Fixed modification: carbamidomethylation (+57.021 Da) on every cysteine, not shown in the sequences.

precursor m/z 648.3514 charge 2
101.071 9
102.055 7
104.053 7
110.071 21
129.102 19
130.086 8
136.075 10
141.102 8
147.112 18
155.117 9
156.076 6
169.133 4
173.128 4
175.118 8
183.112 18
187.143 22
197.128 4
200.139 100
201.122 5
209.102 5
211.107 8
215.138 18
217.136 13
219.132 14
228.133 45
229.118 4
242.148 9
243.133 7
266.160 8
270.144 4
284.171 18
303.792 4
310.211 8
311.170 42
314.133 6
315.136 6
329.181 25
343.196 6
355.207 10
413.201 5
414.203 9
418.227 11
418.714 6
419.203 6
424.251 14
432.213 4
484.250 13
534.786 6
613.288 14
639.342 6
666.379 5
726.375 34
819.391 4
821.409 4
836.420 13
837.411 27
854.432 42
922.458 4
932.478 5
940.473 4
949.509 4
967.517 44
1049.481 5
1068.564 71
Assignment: NLTIQLEEAHK (prob. 99%)
Molecular formula: C56H94N16O19 | Matched intensity: 78% | Backbone bonds with an ion: 9 of 10 | Protein: GRIP and coiled-coil domain-containing protein 2-like (LOC116301995, A0A6P8IJG5) | Measured neutral mass: 1294.688 Da | Residues whose order the peaks leave open: N1-L2
Fragment assignments: imm. Q 101.071; imm. E 102.055; imm. H 110.071; y1-18 129.102; y1-17 130.086; y1 147.112; internal LT-28 187.143; internal LT-18 197.128; a2 200.139; internal AH 209.102; b2-17 211.107; internal LT 215.138; b2 228.133; internal IQ 242.148; internal LE 243.133; y2-18 266.160; y2 284.171; b3-18 311.170; b3 329.181; internal TIQ 343.196; y3 355.207; y7-18^2 418.714; y7-17^2 419.203; b4-18 424.251; y4 484.250; y9^2 534.786; y5 613.288; parent-18^2 639.342; b6-17 666.379; y6 726.375; y7-18 836.420; y7-17 837.411; y7 854.432; y8-18 949.509; y8 967.517; y9 1068.564

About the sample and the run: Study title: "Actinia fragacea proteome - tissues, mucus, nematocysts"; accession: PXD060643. The biological source of the sample is Actinia fragacea. Proteolysis was carried out with trypsin. The mass spectrometer used for acquisition was Q Exactive HF.